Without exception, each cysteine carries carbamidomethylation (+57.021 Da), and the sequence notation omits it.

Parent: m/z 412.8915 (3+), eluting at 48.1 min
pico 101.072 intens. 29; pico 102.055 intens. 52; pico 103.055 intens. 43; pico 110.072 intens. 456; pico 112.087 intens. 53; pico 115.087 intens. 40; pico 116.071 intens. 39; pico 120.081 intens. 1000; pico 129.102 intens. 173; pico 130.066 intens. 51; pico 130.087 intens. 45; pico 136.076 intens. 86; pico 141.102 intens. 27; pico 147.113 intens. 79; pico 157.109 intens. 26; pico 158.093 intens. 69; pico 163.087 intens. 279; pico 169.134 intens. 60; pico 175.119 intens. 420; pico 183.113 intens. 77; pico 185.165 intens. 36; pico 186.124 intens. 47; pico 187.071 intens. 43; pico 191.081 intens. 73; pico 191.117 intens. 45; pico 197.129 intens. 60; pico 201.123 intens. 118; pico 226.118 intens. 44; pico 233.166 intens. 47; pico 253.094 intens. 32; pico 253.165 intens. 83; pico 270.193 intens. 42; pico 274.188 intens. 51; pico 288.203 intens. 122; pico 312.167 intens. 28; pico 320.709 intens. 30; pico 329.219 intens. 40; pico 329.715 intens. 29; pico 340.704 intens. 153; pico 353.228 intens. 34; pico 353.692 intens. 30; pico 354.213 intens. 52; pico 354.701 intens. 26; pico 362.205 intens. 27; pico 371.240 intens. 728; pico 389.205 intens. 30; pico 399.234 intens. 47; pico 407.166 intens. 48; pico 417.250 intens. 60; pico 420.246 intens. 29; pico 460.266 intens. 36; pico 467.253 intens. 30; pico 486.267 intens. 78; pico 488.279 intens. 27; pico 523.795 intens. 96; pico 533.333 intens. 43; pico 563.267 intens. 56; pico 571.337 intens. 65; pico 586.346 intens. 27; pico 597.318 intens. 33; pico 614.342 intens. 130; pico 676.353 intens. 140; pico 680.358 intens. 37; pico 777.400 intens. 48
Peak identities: imm(F) = 120.081, y3 = 371.240, imm(H) = 110.072, y1 = 175.119, a1 = 163.087, b5 = 614.342, y9²⁺ = 523.795, y4 = 486.267, b1 = 191.081, y1-NH3 = 158.093, internal-PV = 197.129, internal-PV-CO = 169.134, imm(R-NH3) = 112.087, y3-NH3 = 354.213, y2 = 274.188, internal-PGHD = 407.166, y7 = 777.400, y3²⁺ = 186.124, internal-LR = 270.193, b3 = 460.266, y3-H2O = 353.228, b5-NH3 = 597.318, internal-HD = 253.094, y8²⁺ = 467.253, y7²⁺ = 389.205, y5²⁺ = 312.167, a5 = 586.346, y1-H2O = 157.109
Putative IDs:
#1 [Carbamyl]-FLRPGHDPVR | 99%
PTMs: carbamylation on the N-terminus; Calculated monoisotopic mass: 1235.6523 Da; Mass error: +0.3 ppm; Bonds covered: 8 of 9; Source protein: LLGL scribble cell polarity complex component 2 (LLGL2, Q6P1M3); Position in protein: 4-13; Species: Homo sapiens; Precursor neutral mass: 1235.653 Da; Stretches of unproven order: P4-G5

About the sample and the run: Source species: Homo sapiens. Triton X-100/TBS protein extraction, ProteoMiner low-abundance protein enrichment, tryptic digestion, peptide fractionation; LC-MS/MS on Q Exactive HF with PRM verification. Sample details: material: colon tissue; method: LC-MS/MS, Q Exactive HF. Proteolysis: trypsin. Fragmentation | HCD.